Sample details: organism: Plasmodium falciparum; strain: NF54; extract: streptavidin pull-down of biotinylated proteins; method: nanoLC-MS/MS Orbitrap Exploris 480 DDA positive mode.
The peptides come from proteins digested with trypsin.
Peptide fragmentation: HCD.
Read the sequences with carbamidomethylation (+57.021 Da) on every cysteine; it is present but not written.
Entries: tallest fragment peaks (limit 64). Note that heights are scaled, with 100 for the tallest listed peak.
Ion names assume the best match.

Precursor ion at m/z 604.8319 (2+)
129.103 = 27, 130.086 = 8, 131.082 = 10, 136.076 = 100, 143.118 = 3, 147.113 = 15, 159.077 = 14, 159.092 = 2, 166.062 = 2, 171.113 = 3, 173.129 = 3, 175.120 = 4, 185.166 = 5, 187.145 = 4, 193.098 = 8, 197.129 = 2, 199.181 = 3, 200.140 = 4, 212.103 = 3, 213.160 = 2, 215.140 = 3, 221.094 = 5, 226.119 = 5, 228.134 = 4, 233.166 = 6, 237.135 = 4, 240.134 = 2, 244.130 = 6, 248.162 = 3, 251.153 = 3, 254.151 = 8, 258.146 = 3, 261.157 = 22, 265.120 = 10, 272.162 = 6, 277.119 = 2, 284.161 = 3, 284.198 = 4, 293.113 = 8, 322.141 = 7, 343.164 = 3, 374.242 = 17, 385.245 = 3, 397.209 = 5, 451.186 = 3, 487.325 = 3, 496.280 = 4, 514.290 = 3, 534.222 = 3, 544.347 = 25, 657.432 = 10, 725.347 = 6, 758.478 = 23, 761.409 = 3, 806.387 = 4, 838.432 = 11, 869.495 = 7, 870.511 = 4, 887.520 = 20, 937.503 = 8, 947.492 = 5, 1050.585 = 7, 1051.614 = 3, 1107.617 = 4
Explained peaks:
147.113 y1
261.157 y2
374.242 y3
487.325 y4
544.347 y5
657.432 y6
758.478 y7
887.520 y8
1050.585 y9
1107.617 y10
159.077 b2
322.141 b3
451.186 b4
129.103 y1-H2O
130.086 y1-NH3
244.130 y2-NH3
534.222 b5-H2O
131.082 a2
143.118 IG-CO internal
171.113 IG internal
187.145 TI-CO internal
193.098 GY-CO internal
197.129 TI-H2O internal
200.140 IN-CO internal
215.140 TI internal
221.094 GY internal
228.134 IN internal
254.151 TIG-H2O internal
265.120 YE-CO internal
272.162 TIG internal
284.198 IGI internal
293.113 YE internal
385.245 TIGI internal
136.076 imm(Y)
Call: TGYETIGIINK, 0.99
Mods: none
Molecular formula: C54H89N13O18
Precursor error: +3.6 ppm
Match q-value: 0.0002
Residues the ladder does not order: none